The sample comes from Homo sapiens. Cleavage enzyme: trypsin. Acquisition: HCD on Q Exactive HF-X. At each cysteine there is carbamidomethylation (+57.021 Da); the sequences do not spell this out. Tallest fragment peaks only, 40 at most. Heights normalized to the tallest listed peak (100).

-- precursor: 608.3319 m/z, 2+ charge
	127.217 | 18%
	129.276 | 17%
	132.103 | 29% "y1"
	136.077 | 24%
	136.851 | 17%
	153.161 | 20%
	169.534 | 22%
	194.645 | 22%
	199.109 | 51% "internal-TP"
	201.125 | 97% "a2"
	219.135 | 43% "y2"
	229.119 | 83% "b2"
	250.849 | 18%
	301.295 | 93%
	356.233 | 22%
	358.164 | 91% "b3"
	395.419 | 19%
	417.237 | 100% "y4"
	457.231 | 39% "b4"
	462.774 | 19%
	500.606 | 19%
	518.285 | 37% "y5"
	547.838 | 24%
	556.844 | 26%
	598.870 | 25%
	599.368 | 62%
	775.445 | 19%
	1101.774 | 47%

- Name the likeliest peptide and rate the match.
  DLEVVAATPTSL
Conf.: 99%

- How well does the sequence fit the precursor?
  The m/z should be 608.3270 in theory, so the error is +8.1 ppm.

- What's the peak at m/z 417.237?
  m/z 417.237 is y4: the last 4 residues (PTSL), charge 1+.